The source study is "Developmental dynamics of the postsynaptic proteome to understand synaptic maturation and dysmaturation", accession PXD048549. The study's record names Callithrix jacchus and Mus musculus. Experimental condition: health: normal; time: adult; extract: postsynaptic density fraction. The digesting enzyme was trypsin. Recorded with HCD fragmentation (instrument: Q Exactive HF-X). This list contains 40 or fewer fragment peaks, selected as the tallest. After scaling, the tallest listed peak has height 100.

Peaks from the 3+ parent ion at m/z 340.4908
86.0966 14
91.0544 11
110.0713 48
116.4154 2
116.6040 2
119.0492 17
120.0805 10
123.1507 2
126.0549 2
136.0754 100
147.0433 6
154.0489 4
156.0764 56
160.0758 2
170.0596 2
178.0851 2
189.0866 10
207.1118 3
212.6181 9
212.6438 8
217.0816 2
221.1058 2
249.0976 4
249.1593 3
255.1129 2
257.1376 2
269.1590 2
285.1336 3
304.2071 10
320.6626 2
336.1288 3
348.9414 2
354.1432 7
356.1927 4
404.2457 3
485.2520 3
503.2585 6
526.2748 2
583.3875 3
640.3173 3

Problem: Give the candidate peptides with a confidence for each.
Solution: YSEHFSIH
Reliability: confident

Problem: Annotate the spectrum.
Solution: [(136.08, "Y immonium"), (156.08, "y1"), (110.07, "H immonium"), (86.10, "L/I immonium"), (120.08, "F immonium"), (189.09, "int(SE-CO)"), (503.26, "y4"), (356.19, "y3"), (640.32, "y5"), (285.13, "int(HF)"), (485.25, "y4-H2O"), (217.08, "int(SE)"), (320.66, "y5(2+)"), (269.16, "y2"), (257.14, "int(HF-CO)")]

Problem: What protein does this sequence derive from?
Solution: Myelin-associated oligodendrocyte basic protein (MOBP, F6T0D9, Callithrix jacchus), residues 18 to 25.

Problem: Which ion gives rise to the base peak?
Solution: The peak at m/z 136.0754 belongs to Y immonium, i.e. the immonium ion of tyrosine.

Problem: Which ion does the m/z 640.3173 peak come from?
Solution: The ion y5 accounts for m/z 640.3173: the last 5 residues (HFSIH), charge 1+.